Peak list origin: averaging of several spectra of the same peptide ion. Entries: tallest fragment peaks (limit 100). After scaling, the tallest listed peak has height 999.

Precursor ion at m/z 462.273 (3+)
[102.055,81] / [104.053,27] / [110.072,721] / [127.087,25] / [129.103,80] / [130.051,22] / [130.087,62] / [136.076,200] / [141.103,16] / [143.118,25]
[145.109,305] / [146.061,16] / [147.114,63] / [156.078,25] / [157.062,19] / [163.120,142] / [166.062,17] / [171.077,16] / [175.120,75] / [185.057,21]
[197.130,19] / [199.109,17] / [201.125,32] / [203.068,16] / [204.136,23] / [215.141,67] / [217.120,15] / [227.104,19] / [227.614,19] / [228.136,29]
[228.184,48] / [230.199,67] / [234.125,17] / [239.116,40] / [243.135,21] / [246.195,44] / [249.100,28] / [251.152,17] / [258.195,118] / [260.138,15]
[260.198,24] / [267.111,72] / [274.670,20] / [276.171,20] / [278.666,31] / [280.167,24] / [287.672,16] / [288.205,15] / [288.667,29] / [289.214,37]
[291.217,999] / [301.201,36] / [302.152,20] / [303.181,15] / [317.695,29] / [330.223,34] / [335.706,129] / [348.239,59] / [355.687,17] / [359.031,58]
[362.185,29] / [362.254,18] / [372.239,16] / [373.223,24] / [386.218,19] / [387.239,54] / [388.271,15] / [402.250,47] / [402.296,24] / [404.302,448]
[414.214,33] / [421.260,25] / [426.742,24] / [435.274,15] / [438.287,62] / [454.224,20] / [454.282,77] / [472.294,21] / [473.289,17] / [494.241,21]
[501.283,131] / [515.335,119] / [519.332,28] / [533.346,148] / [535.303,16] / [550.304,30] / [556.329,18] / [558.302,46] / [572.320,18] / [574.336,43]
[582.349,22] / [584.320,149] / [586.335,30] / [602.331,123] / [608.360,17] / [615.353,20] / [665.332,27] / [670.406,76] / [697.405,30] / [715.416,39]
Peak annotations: 291.217 = y(1)+; 110.072 = imm. H; 404.302 = y(2)+; 145.109 = whole tag; 584.320 = b(4)-H2O+; 533.346 = y(3)+; 501.283 = b(3)+; 335.706 = y(4)++; 602.331 = b(4)+; 515.335 = y(3)-H2O+; 258.195 = b(1)+; 102.055 = imm. E; 670.406 = y(4)+; 267.111 = internal HE; 230.199 = a(1)+; 215.141 = internal TL; 387.239 = b(2)+; 574.336 = a(4)+; 239.116 = internal HE-CO; 715.416 = b(5)+; 697.405 = b(5)-H2O+; 249.100 = internal HE-H2O; 426.742 = b(6)++; 243.135 = internal EL; 197.130 = internal TL-H2O; 251.152 = internal LH; 473.289 = a(3)+
Likeliest peptide: [iTRAQ4plex]-LENTLHELK[iTRAQ4plex] (99%)
Monoisotopic mass: 1383.7965 Da
Share of listed intensity explained: 63%
Bonds covered: 8 of 8
Order taken from the database: none

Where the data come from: Taxonomy: Plasmodium falciparum. The fragments were produced by HCD.